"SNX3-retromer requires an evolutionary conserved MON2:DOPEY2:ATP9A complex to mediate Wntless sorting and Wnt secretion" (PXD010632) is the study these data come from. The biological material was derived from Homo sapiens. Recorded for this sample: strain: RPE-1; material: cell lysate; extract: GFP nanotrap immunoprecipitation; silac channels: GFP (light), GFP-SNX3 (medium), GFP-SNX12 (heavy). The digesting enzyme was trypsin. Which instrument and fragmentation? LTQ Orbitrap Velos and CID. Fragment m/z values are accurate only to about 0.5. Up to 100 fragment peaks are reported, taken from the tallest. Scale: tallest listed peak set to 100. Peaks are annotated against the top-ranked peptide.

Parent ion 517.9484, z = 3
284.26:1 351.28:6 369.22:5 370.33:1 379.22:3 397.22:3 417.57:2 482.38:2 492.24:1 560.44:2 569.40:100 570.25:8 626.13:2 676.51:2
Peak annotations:
369.22 y3+
626.13 y11++
676.51 y12++
351.28 y3-H2O+
560.44 y10-H2O++
397.22 b4-H2O+
569.40 y10++ or b6+
370.33 y3+ 13C
Assignment: EATIPGHLNSYTIK(+8.01)
ID confidence: medium, 80%
Also possible: none
Neutral mass: 1550.823 Da